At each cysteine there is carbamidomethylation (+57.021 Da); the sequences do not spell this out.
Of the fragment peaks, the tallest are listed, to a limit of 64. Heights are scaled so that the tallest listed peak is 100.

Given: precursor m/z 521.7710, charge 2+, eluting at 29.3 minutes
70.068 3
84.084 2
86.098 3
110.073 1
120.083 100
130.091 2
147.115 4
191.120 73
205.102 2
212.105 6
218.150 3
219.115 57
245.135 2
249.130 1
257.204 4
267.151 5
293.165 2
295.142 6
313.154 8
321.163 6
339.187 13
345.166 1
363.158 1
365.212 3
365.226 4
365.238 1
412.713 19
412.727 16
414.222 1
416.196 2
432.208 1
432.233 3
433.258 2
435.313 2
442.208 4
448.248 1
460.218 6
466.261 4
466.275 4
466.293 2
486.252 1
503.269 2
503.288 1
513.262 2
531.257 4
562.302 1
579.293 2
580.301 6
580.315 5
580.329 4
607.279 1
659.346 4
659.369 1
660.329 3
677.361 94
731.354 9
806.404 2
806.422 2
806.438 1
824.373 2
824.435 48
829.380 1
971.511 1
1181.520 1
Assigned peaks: 147.115 = y1+ +K | 218.150 = y2+ +A | 365.212 = y3+ +F | 466.261 = y4+ +T | 580.315 = y5+ +N | 677.361 = y6+ +P | 339.187 = y6++ | 824.435 = y7+ +F | 412.713 = y7++ | 971.511 = y8+ +F | 486.252 = y8++ | 219.115 = b2+ +AF | 448.248 = y4-H2O+ | 562.302 = y5-H2O+ | 659.346 = y6-H2O+ | 660.329 = y6-NH3+ | 806.422 = y7-H2O+ | 191.120 = a2+ | 513.262 = precursor-NH3++ | 212.105 = int. PN | 295.142 = int. PNT-H2O | 313.154 = int. PNT | 460.218 = int. FPNT | 531.257 = int. PNTFA | 70.068 = imm. P | 120.083 = imm. F
Suggested sequence: AFFPNTFAK (confidence 0.99)
Bond coverage: 8 of 8 | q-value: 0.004 | Observed mass: 1041.527 Da | Residues the ladder does not order: none

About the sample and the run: The sample is from Streptomyces globisporus. Sample conditions: material: mycelium; setting: rhizosphere isolate of wild medicinal plants; medium: ISP-4 broth; time: 3 days growth; extract: intracellular proteins, tryptic digest. Peptides were generated by digestion with trypsin. The data come from TripleTOF 5600.